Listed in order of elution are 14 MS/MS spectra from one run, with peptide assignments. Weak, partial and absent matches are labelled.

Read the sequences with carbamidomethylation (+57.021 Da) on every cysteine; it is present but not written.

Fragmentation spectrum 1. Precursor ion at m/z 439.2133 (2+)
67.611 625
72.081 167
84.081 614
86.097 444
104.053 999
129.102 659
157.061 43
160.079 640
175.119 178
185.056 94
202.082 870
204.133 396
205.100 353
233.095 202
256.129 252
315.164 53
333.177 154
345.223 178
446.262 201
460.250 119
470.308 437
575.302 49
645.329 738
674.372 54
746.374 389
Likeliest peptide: MTGQDIGR
Probability correct: 99%
Molecular formula: C34H60N12O13S
Calculated mass: 876.4124 Da
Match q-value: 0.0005
Source protein: 2-oxoglutarate dehydrogenase E1 component (sucA, Q88FA9)
Protein positions: 621-628
Observed mass: 876.412 Da
Stretches of unproven order: G3-Q4, I6-G7
Fragment annotation:
175.119 → y1
345.223 → y3
460.250 → y4
645.329 → y6
746.374 → y7
233.095 → b2
205.100 → a2
86.097 → imm(L/I)
104.053 → imm(M)
Further peaks fit a co-eluting peptide: SNVEIEGK [z=2] - b2 202.082, y2 204.133, y3 333.177, y4 446.262, y5 575.302, y6 674.372

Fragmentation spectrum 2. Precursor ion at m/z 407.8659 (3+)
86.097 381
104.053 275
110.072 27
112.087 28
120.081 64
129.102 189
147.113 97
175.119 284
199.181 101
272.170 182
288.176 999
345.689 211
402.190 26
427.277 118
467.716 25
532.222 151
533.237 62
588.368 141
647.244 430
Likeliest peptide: MREDDMLRR
Probability correct: 99%
Molecular formula: C47H84N18O16S2
Calculated mass: 1220.5754 Da
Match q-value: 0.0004
Source protein: Protein-L-isoaspartate O-methyltransferase (pcm, A0A3M8TBK6)
Protein positions: 2-10
Observed mass: 1220.576 Da
Stretches of unproven order: M1-D4, M6-R8
Fragment annotation:
175.119 → y1
288.176 → y4^2+
345.689 → y5^2+
532.222 → b4
647.244 → b5
427.277 → y3-17
402.190 → prec-17^3+
86.097 → imm(L/I)
104.053 → imm(M)
112.087 → imm(R-17)

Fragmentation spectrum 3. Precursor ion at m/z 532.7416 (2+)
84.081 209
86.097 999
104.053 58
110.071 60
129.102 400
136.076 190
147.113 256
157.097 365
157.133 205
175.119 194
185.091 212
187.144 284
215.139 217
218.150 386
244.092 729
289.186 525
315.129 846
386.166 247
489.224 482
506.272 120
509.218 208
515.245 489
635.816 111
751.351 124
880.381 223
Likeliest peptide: SPEEIACMK
Probability correct: 99%
Molecular formula: C43H73N11O16S2
Calculated mass: 1063.4678 Da
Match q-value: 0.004
Source protein: D-2-hydroxyglutarate dehydrogenase (PP_5154, Q88CM6)
Protein positions: 426-434
Observed mass: 1063.469 Da
Stretches of unproven order: E4-I5, A6-M8
Fragment annotation:
147.113 → y1
509.218 → y4
751.351 → y6
880.381 → y7
489.224 → y8^2+
185.091 → b2
129.102 → y1-18
157.097 → a2
84.081 → imm(K-17)
86.097 → imm(L/I)
104.053 → imm(M)

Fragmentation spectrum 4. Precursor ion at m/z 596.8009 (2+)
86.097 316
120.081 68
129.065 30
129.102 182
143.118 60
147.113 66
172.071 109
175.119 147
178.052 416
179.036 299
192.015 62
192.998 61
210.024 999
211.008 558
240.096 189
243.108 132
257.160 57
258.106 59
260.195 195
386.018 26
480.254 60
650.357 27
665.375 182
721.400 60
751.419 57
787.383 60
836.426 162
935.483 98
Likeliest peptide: EQVDAAVAYAR
Probability correct: 99%
Molecular formula: C51H81N15O18
Calculated mass: 1191.5884 Da
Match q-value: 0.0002
Source protein: Shikimate 5-dehydrogenase (PP_3768, Q88GF6)
Protein positions: 261-271
Observed mass: 1191.587 Da
Stretches of unproven order: E1-Q2, A6-V7, A8-A10
Fragment annotation:
175.119 → y1
480.254 → y4
650.357 → y6
721.400 → y7
836.426 → y8
935.483 → y9
258.106 → b2
240.096 → b2-18

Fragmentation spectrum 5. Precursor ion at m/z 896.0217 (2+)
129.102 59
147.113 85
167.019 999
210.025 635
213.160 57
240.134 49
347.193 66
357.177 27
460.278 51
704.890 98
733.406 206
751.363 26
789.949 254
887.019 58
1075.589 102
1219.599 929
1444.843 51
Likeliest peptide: VLLGPHVSEKATVLAEK
Probability correct: 90%
Molecular formula: C81H139N21O24
Calculated mass: 1790.0302 Da
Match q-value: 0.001
Source protein: Large ribosomal subunit protein uL23 (rplW, Q88QN3)
Protein positions: 9-25
Observed mass: 1790.029 Da
Stretches of unproven order: V1-L2, P5-V7, S8-V13, A15-E16
Fragment annotation:
147.113 → y1
347.193 → y3
460.278 → y4
1075.589 → y10
704.890 → y13^2+
733.406 → y14^2+
789.949 → y15^2+
213.160 → b2
1444.843 → b14
129.102 → y1-18
887.019 → prec-18^2+

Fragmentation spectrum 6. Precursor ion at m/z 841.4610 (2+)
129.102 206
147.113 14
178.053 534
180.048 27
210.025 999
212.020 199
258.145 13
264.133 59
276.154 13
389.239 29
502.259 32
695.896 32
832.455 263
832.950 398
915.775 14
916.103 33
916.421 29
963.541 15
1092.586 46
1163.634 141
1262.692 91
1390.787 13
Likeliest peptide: QYKVAEGEFLKIEK
Probability correct: 99%
Molecular formula: C78H124N18O23
Calculated mass: 1680.9087 Da
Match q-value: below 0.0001
Source protein: Large ribosomal subunit protein bL21 (rplU, Q88Q10)
Protein positions: 12-25
Observed mass: 1680.907 Da
Stretches of unproven order: Q1-Y2, G7-K11
Fragment annotation:
147.113 → y1
276.154 → y2
389.239 → y3
963.541 → y8
1092.586 → y9
1163.634 → y10
1262.692 → y11
1390.787 → y12
695.896 → y12^2+
129.102 → y1-18
258.145 → y2-18
502.259 → b4-17
264.133 → a2
832.455 → prec-18^2+
832.950 → prec-17^2+

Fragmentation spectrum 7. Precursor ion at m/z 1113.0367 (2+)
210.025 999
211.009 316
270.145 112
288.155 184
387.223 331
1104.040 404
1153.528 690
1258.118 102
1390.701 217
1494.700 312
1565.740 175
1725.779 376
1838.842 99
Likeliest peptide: SSIVICAGGGGIPTMYDENRK
Probability correct: 90%
Molecular formula: C93H153N27O32S2
Calculated mass: 2224.0616 Da
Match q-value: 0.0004
Source protein: Carbamate kinase (arcC, Q88P54)
Protein positions: 176-196
Observed mass: 2224.059 Da
Stretches of unproven order: S1-I3, G8-I12, P13-K21
Fragment annotation:
1153.528 → y9
1494.700 → y14
1565.740 → y15
1725.779 → y16
1838.842 → y17
288.155 → b3
387.223 → b4
270.145 → b3-18
1104.040 → prec-18^2+

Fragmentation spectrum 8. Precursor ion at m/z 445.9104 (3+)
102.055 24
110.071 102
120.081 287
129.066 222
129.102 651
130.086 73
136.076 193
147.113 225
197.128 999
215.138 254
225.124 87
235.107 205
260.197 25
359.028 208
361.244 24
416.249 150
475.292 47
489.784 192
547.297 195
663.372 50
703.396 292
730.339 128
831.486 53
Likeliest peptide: EIDFKDLNTLK
Probability correct: 99%
Molecular formula: C60H98N14O20
Calculated mass: 1334.7082 Da
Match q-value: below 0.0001
Source protein: Small ribosomal subunit protein bS18 (rpsR, Q88DE9)
Protein positions: 20-30
Observed mass: 1334.709 Da
Stretches of unproven order: E1-I2, D6-L7
Fragment annotation:
147.113 → y1
260.197 → y2
361.244 → y3
475.292 → y4
703.396 → y6
831.486 → y7
416.249 → y7^2+
489.784 → y8^2+
547.297 → y9^2+
129.102 → y1-18
130.086 → y1-17
225.124 → b2-18
730.339 → b6-18
102.055 → a1
215.138 → a2
120.081 → imm(F)

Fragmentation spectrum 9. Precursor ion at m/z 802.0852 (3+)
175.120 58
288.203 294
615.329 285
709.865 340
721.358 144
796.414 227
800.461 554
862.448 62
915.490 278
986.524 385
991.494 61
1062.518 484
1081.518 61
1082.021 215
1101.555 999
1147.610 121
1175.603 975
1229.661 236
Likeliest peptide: GSYVIRADEAIKDADGNIVELR
Probability correct: 90%
Molecular formula: C103H170N30O36
Calculated mass: 2403.2394 Da
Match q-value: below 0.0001
Source protein: Glutamine--tRNA ligase (glnS, Q88IU5)
Protein positions: 427-448
Observed mass: 2403.234 Da
Stretches of unproven order: G1-D8, G16-E20
Fragment annotation:
175.120 → y1
288.203 → y2
800.461 → y7
915.490 → y8
986.524 → y9
1101.555 → y10
1229.661 → y11
615.329 → y11^2+
862.448 → b8
991.494 → b9
1062.518 → b10
1175.603 → b11
709.865 → b13^2+
1147.610 → a11
796.414 → prec-17^3+

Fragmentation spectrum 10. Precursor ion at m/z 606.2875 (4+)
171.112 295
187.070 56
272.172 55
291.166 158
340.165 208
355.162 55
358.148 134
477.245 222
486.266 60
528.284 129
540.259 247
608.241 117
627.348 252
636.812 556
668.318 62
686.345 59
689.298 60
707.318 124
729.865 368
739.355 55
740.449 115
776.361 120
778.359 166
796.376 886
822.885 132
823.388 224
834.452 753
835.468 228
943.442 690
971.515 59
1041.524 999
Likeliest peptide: YGHYSVAGESVWDHPFLWGSK
Probability correct: 99%
Molecular formula: C115H152N28O31
Calculated mass: 2421.1178 Da
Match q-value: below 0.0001
Observed mass: 2421.121 Da
Stretches of unproven order: Y1-H3, Y4-S5, G8-E9, W12-D13, P15-L17, G19-K21
Fragment annotation:
291.166 → y3
477.245 → y4
834.452 → y7
971.515 → y8
486.266 → y8^2+
636.812 → y10^2+
686.345 → y11^2+
729.865 → y12^2+
822.885 → y14^2+
358.148 → b3
608.241 → b5
707.318 → b6
778.359 → b7
689.298 → b6-18
823.388 → y14^2+ iso1

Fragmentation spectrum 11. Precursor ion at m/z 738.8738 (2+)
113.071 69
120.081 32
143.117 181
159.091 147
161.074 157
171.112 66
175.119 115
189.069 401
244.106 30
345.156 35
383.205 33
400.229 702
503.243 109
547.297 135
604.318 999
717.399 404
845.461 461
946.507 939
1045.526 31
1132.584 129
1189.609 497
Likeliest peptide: GMVGWTQIGFPGAR
Probability correct: 99%
Molecular formula: C67H101N19O17S
Calculated mass: 1475.7344 Da
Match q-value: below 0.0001
Source protein: Gluconate 2-dehydrogenase gamma subunit (PP_3384, Q88HH4)
Protein positions: 208-221
Observed mass: 1475.733 Da
Stretches of unproven order: G1-M2, P11-A13
Fragment annotation:
175.119 → y1
400.229 → y4
547.297 → y5
604.318 → y6
717.399 → y7
845.461 → y8
946.507 → y9
1132.584 → y10
1189.609 → y11
189.069 → b2
345.156 → b4
383.205 → y4-17
161.074 → a2
143.117 → int. IG-28
171.112 → int. IG
244.106 → int. GW
120.081 → imm(F)
159.091 → imm(W)

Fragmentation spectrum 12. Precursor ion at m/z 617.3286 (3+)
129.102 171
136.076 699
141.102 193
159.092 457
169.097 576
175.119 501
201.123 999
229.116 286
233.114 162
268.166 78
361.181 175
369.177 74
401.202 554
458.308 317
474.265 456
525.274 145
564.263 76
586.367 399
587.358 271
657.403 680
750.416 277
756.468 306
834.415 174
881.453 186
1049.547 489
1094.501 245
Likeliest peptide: KAVFEVCMEVAQAIVR
Probability correct: 90%
Molecular formula: C81H136N22O23S2
Calculated mass: 1848.9590 Da
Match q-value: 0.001
Source protein: Arginine biosynthesis bifunctional protein ArgJ (argJ, P59612)
Protein positions: 258-273
Observed mass: 1848.964 Da
Stretches of unproven order: K1-C7, M8-E9, A13-V15
Fragment annotation:
175.119 → y1
458.308 → y4
586.367 → y5
657.403 → y6
756.468 → y7
834.415 → b7
1094.501 → b9
141.102 → b3-18^2+
Further peaks fit a co-eluting peptide: EAVGNETVPAMYLLGER [z=3] - y3 361.181, y4 474.265, y6 750.416, y7 881.453, y9 1049.547

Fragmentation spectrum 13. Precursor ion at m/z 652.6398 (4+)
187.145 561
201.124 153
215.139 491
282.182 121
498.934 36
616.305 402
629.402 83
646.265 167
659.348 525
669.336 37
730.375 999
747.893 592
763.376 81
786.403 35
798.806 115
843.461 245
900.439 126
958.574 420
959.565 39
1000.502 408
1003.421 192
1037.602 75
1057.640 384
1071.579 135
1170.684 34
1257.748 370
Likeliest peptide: LTGMAVRVPVINVSLVDLTVNLKR
Probability correct: 60%
Observed mass: 2606.530 Da
Fragment annotation:
629.402 → y5
958.574 → y8
1057.640 → y9
1257.748 → y11
215.139 → b2
187.145 → a2
Further peaks fit a co-eluting peptide: MHDYVVEELPALIEAHFPASGER [z=4] - y6 616.305, b5 646.265, y7 763.376, y8 900.439, b8 1003.421

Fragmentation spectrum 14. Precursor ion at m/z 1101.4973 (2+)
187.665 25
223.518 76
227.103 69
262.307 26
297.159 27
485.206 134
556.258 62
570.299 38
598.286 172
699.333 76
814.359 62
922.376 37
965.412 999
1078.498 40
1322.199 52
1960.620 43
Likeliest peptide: (-17.03)-QFPEITDFYLPPEGCSYR
Probability correct: 90%
Molecular formula: C102H140N22O31S
Calculated mass: 2200.9776 Da
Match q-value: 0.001
Source protein: 3-octaprenyl-4-hydroxybenzoate carboxy-lyase (ubiD, Q88CG8)
Protein positions: 344-361
Observed mass: 2200.980 Da
Stretches of unproven order: Q1-E4, F8-Y9, P11-R18
Fragment annotation:
965.412 → y8
1078.498 → y9
485.206 → b4
598.286 → b5
699.333 → b6
814.359 → b7
227.103 → int. PE
556.258 → int. PEITD

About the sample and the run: Sample: Pseudomonas putida KT2440. The sample: strain: PaW85 (KT2440 isogenic); material: whole cells; genotype: truA deletion; medium: M9 glucose + casamino acids; time: mid-log phase. Protein cleavage by trypsin. Instrument used: LTQ Orbitrap XL.